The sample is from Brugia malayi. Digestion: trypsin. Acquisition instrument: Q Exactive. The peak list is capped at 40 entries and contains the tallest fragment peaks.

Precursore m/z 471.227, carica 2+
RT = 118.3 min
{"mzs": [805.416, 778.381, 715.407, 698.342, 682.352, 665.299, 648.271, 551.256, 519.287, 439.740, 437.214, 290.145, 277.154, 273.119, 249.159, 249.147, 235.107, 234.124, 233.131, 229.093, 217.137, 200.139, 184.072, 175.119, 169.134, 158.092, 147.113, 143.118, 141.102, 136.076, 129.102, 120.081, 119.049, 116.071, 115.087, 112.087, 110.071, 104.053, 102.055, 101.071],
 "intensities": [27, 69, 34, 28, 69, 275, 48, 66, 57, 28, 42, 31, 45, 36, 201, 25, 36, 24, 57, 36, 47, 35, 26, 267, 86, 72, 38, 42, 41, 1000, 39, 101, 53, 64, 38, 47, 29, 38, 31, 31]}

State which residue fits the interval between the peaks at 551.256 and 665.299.
Observed difference: 114.043. Matching residue: asparagine (N). Residue mass: 114.043.

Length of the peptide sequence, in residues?
7 residues.

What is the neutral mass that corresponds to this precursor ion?
M = (m/z − 1.00728) × 2 = 940.439 Da.

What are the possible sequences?
YLNNFDR
Certainty: 0.99
Runners-up: -

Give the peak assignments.
112.09 is R-NH3 immonium | 120.08 is F immonium | 136.08 is Y immonium | 158.09 is y(1)-NH3 | 175.12 is y(1) | 229.09 is int(NN) | 249.16 is a(2) | 273.12 is y(2)-NH3 | 277.15 is b(2) | 290.15 is y(2) | 437.21 is y(3) | 551.26 is y(4) | 648.27 is y(5)-NH3 | 665.30 is y(5) | 778.38 is y(6)

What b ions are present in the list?
b2.

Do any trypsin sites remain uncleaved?
Missed cleavages: none.

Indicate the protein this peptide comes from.
1,4-alpha-glucan branching enzyme (Bm5528, A0A4E9FA70), residues 562 to 568.

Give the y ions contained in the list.
y1, y2, y3, y4, y5 and y6.